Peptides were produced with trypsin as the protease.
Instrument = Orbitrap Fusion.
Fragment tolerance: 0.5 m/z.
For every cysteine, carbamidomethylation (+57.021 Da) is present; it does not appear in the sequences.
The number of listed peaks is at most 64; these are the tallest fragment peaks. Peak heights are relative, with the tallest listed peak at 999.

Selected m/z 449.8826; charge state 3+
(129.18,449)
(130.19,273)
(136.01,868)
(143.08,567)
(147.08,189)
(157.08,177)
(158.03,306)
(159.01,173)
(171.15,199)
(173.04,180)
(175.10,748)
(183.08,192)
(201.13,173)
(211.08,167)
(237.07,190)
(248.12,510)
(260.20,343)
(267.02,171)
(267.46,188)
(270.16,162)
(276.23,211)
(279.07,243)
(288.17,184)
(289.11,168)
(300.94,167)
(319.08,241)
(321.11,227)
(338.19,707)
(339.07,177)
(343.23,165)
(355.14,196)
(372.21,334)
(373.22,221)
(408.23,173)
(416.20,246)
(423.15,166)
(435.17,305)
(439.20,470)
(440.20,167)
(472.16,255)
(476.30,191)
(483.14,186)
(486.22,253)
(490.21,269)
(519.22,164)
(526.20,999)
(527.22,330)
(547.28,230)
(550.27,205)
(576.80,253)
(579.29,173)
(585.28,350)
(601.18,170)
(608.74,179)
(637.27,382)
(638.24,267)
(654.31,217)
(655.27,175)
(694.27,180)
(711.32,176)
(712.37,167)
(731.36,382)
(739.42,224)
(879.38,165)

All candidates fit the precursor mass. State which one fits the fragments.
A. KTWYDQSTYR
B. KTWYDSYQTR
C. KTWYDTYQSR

A, sequence KTWYDQSTYR. Matched b and y ions by option: 8 for A, 6 for B and 5 for C.

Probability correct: 99%
Explained peaks: 136.01 (Imm-Y), 157.08 (y1-H2O), 158.03 (y1-NH3), 175.10 (y1), 321.11 (y2-NH3), 338.19 (y2), 416.20 (b3), 439.20 (y3), 440.20 (y3 13C), 526.20 (y4), 527.22 (y4 13C), 579.29 (b4), 654.31 (y5), 694.27 (b5)